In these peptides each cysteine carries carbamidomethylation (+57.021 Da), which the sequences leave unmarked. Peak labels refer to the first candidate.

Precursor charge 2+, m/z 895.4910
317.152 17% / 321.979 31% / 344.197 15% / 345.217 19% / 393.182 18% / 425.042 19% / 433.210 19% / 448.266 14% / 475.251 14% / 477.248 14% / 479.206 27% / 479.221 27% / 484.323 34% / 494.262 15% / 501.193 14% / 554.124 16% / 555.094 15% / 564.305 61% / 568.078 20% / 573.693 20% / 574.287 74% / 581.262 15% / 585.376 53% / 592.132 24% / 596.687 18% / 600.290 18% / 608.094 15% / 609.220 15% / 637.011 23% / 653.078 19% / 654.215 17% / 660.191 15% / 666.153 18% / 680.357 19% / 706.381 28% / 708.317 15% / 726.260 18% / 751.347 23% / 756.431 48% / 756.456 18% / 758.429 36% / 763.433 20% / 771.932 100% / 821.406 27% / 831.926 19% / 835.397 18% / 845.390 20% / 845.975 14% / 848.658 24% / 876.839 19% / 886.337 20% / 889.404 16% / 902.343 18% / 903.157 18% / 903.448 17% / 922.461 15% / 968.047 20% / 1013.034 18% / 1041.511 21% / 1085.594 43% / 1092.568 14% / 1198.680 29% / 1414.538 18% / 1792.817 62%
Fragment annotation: 484.323 -> y4; 585.376 -> y5 +T; 756.431 -> y7 +GN; 1085.594 -> y10 +DTI; 1198.680 -> y11 +L; 479.221 -> b4; 574.287 -> b5-18; 903.448 -> b8-18
Hits:
1. IYDSILDTIGNTPLVR (strong)
Modifications: none; Formula: C80H132N20O26; Precursor mass error: +2.9 ppm; Intensity explained: 21%; Bonds covered: 6 of 15; Protein: cysteine synthase (BAB1_1968, Q2YLV2); Protein positions: 18-33; Protein's organism: Brucella abortus; Neutral mass: 1788.967 Da; Order not shown by the fragments: I1-S4, D7-I9, G10-N11, P13-R16

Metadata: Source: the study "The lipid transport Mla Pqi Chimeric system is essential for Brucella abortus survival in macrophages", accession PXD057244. The sample is from Brucella abortus. Sample conditions: material: cell lysate; extract: Strep-tag affinity pull-down of MpcA (MagStrep XT beads). Digestion was done with trypsin. Spectrometer: timsTOF Pro.